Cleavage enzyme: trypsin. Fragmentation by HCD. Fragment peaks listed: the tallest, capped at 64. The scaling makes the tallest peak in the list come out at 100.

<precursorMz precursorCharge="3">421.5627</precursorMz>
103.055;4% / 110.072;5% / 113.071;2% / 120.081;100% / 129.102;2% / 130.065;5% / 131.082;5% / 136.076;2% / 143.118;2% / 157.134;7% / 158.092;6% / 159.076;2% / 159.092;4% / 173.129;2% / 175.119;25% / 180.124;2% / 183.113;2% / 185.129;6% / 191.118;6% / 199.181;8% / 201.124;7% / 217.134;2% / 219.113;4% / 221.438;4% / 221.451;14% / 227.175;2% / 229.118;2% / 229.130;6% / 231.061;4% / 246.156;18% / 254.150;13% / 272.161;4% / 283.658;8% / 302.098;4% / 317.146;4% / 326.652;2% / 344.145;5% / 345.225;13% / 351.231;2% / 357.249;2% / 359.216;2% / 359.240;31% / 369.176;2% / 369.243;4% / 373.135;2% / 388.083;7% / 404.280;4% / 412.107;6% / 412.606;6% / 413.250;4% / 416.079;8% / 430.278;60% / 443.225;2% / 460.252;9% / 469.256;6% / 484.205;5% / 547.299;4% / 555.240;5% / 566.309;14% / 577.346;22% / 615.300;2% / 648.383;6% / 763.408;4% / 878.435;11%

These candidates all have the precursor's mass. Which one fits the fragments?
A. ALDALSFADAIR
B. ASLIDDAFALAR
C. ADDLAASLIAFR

The answer is B, ASLIDDAFALAR.

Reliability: 0.99
Ions assigned:
imm F: 120.081
a2: 131.082
internal-AL-CO: 157.134
y1-NH3: 158.092
b2: 159.076
internal-SL-CO: 173.129
y1: 175.119
y3^2: 180.124
internal-SL-H2O: 183.113
internal-AL: 185.129
internal-AF-CO: 191.118
internal-LI-CO: 199.181
internal-SL: 201.124
internal-AF: 219.113
internal-LI: 227.175
internal-ID: 229.118
y2-NH3: 229.130
internal-DD: 231.061
y2: 246.156
b3-H2O: 254.150
b3: 272.161
internal-DDA: 302.098
internal-IDD: 344.145
y3: 359.240
y4-NH3: 413.250
y4: 430.278
y5: 577.346
b6: 615.300
y6: 648.383
y7: 763.408
y8: 878.435